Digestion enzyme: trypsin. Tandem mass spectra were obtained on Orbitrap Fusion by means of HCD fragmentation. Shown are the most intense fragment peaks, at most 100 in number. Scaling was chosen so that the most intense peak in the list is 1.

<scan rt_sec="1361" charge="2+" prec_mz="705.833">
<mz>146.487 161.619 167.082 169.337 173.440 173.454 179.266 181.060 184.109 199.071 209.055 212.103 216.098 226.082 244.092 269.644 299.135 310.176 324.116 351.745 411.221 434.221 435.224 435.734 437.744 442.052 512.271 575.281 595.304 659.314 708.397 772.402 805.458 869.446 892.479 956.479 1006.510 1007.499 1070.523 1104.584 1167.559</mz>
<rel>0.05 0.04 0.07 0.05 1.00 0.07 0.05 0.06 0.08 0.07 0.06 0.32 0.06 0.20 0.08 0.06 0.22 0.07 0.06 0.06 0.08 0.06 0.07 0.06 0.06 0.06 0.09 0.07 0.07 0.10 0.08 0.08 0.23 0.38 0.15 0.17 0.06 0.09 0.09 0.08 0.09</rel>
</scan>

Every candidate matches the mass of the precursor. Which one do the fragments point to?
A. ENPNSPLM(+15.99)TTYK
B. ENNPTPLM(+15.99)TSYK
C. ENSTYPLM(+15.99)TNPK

The answer is ENPNSPLM(+15.99)TTYK, option A. Matched b and y ions stand at 11 for A, 4 for B and 2 for C.

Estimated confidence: 99%
Ion assignments: 216.098: a2 | 226.082: b2-H2O | 244.092: b2 | 299.135: int. PNS | 310.176: y2 | 324.116: b3-NH3 | 411.221: y3 | 435.224: y7 2+ | 512.271: y4 | 575.281: y10-H2O 2+ | 659.314: y5 | 708.397: y6-CH4SO | 772.402: y6 | 869.446: y7 | 892.479: y8-CH4SO | 956.479: y8 | 1070.523: y9 | 1167.559: y10